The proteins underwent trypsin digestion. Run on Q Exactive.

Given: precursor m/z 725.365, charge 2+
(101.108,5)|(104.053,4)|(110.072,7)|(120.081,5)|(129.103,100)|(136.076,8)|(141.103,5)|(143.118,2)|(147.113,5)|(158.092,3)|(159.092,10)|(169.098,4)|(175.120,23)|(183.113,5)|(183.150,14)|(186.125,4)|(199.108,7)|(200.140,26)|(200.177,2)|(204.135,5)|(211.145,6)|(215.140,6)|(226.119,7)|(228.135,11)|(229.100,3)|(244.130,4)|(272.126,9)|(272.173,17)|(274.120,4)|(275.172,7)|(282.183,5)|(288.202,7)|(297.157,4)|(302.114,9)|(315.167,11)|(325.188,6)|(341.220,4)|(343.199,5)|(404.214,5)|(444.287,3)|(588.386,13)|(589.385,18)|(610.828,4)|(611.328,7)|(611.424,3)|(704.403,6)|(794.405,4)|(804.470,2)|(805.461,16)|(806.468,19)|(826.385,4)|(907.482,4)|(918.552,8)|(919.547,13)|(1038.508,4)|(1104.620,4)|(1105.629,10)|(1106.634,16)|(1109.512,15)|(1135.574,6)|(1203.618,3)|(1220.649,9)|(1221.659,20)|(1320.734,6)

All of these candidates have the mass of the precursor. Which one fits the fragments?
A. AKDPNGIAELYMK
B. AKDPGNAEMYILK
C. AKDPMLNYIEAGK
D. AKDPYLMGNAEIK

C = AKDPMLNYIEAGK.

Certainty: 0.90
Assignments: {"101.108": "Imm-K", "104.053": "Imm-M", "129.103": "y(1)-H2O", "136.076": "Imm-Y", "147.113": "y(1)", "183.113": "b(2)-NH3", "186.125": "y(2)-H2O", "200.140": "b(2)", "204.135": "y(2)", "275.172": "y(3)", "297.157": "b(3)-H2O", "315.167": "b(3)", "404.214": "y(4)", "794.405": "y(7)", "907.482": "y(8)", "1135.574": "y(10)"}